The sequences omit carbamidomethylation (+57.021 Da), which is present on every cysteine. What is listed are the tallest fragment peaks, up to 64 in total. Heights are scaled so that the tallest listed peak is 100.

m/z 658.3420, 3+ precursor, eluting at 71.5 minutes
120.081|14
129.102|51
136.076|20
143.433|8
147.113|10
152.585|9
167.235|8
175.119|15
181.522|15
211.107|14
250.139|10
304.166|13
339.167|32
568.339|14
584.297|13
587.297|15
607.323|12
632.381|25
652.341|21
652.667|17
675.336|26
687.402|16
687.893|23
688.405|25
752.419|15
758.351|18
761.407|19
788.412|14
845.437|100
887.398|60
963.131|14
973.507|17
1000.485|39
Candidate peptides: {"EAK(me3)EEEELKGLLEEER": "80%", "other": "20%"}
Observed mass: 1972.004 Da
Ions assigned: 175.119 [y1]; 304.166 [y2]; 152.585 [y2²⁺]; 675.336 [y5]; 788.412 [y6]; 845.437 [y7]; 758.351 [b6]; 887.398 [b7]; 1000.485 [b8]; 584.297 [b10-H2O²⁺]; 652.341 [precursor-H2O³⁺]; 652.667 [precursor-NH3³⁺]

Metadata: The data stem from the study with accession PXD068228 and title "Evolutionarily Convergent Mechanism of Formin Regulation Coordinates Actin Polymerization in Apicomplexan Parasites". The biological material was derived from Toxoplasma gondii ME49. Experimental condition: strain: ME49; extract: in-gel tryptic digest. Peptides were produced with trypsin as the protease. Spectra from Orbitrap Eclipse.